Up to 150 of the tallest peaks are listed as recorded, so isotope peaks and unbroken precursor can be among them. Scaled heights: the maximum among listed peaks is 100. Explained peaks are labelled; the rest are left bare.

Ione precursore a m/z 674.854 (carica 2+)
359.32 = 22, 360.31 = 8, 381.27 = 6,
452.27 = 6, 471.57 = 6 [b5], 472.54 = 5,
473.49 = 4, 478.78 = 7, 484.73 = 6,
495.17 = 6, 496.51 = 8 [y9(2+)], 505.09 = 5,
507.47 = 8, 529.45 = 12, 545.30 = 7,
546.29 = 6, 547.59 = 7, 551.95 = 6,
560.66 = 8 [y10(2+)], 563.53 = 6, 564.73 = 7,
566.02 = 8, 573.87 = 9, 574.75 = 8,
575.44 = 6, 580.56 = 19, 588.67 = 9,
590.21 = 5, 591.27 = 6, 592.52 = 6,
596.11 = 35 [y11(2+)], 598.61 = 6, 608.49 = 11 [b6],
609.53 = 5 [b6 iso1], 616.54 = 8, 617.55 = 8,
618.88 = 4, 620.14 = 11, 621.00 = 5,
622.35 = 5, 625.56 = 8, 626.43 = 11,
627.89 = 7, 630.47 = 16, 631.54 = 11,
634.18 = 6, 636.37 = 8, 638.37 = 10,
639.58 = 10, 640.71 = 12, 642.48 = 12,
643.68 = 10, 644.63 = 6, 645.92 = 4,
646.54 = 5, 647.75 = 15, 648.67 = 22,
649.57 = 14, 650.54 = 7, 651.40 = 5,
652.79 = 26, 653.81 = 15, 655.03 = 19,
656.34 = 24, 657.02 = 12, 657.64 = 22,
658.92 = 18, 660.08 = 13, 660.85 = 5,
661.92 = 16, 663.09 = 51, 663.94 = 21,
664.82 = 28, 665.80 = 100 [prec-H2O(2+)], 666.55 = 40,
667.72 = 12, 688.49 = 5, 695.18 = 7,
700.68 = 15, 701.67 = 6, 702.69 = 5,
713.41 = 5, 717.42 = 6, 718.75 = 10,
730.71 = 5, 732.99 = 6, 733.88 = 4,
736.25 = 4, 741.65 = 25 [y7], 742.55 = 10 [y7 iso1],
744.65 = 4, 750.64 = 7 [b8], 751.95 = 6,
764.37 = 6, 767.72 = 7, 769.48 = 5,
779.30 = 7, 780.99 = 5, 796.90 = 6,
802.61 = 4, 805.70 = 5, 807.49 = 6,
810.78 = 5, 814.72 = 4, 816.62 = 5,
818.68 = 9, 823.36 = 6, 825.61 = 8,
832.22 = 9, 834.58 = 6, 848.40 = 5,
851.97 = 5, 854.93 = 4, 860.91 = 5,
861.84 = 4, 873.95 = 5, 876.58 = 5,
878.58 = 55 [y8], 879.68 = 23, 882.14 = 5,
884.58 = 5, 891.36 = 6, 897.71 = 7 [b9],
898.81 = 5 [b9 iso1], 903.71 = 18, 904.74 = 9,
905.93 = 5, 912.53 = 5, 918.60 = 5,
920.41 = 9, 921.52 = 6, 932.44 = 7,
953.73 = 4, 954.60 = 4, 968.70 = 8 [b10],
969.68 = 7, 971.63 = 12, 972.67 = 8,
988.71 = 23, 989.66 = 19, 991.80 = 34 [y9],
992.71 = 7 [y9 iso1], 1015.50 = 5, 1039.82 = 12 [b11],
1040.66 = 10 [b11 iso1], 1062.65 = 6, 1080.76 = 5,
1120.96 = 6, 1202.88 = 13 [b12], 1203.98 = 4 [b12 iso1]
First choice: SAAQLHAAFAAYK, probability 99%
PTMs: none; Elemental formula: C62H93N17O17; Explained intensity: 24%; Backbone bonds with an ion: 10 of 12

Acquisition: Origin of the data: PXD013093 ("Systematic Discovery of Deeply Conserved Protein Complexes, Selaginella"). The analysed material came from Selaginella moellendorffii. Sample conditions: run type: fraction series; material: green tissue; extract: native protein extract, size exclusion chromatography; fraction: SEC fraction 04. Digested with trypsin. Spectrometer: Orbitrap Fusion Lumos. Expect fragment mass errors of up to 0.5 m/z.